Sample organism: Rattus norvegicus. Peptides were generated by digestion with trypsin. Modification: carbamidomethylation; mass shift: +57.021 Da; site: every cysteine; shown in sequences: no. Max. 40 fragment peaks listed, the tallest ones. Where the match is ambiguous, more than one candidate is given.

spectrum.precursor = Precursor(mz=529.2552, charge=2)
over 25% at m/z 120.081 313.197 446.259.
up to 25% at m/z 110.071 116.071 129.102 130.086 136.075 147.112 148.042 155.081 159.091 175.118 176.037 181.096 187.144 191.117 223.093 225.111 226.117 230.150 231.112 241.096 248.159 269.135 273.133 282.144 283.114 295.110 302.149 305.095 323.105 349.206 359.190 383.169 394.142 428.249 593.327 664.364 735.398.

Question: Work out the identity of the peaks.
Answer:
  120.081 imm(F)
  129.102 y1-18
  130.086 y1-17
  147.112 y1
  148.042 a1
  176.037 b1
  230.150 y2-18
  248.159 y2
  295.110 a2
  305.095 b2-18
  323.105 b2
  349.206 y3
  394.142 b3
  428.249 y4-18
  446.259 y4
  593.327 y5
  664.364 y6
  735.398 y7

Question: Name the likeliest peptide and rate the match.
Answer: [Formyl]-M[Oxidation]FAAFPTTK
Reliability: 90%

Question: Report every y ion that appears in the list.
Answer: y1, y2, y3, y4, y5, y6 and y7.